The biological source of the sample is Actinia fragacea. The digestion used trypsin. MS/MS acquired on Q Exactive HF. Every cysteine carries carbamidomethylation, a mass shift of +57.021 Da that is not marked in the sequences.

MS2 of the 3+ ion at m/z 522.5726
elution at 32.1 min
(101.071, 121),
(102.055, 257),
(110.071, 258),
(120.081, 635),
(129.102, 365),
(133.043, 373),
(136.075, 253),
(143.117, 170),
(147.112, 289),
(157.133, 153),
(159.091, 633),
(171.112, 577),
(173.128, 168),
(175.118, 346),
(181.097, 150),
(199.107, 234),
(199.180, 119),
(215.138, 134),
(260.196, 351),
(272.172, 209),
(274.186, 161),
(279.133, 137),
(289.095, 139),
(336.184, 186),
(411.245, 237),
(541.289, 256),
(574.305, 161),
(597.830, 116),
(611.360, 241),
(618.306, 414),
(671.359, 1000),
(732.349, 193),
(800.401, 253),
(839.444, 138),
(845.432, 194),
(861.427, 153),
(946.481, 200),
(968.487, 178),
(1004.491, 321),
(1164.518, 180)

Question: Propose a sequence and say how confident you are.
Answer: IGACCGFEPYHVR
Confidence in the match: firm, 99%

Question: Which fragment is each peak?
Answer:
- 175.118: y1
- 274.186: y2
- 411.245: y3
- 574.305: y4
- 671.359: y5
- 336.184: y5++
- 800.401: y6
- 1004.491: y8
- 1164.518: y9
- 171.112: b2
- 143.117: a2
- 289.095: int(GAC)
- 102.055: immonium E
- 110.071: immonium H
- 120.081: immonium F
- 133.043: immonium C(cam)
- 136.075: immonium Y